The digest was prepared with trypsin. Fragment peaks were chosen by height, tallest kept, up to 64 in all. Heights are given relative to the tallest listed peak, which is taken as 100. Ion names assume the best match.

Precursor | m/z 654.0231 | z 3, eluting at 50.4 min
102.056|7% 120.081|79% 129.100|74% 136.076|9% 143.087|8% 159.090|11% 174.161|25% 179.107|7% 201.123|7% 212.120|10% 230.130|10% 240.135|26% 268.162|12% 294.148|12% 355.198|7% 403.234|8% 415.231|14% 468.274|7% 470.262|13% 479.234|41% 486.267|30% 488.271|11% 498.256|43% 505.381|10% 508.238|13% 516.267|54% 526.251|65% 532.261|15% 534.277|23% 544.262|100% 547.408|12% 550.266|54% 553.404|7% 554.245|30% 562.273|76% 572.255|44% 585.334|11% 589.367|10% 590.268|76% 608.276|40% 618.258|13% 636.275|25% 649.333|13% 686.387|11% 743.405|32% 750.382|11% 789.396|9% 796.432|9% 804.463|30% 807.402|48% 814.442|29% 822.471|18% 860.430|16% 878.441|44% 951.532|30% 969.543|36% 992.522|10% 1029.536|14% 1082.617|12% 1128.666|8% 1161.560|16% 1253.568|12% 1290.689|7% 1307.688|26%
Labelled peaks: a1 (102.06); imm F (120.08); b2-H2O (240.14); y2 (294.15); b3 (355.20); y4-CH4SO (415.23); y5-CH4SO (486.27); y5 (550.27); y6-CH4SO (585.33); y6 (649.33); y7-CH4SO (686.39); y8-CH4SO (743.41); y7 (750.38); y8-H2O (789.40); b8-H2O (804.46); y8 (807.40); y9-CH4SO (814.44); b8 (822.47); y9-H2O (860.43); y9 (878.44); b9-H2O (951.53); b9 (969.54); b10 (1082.62)
Suggested sequence: EKPLPVASFIAGTVAGQM(+15.99)K 99%
Modifications: oxidation on M18
Calculated monoisotopic mass: 1959.0499 Da
Precursor mass error: -1.3 ppm
Bonds covered: 9 of 18
Observed mass: 1959.047 Da
Residues whose order the peaks leave open: E1-P3, L4-S8, A15-Q17, M18-K19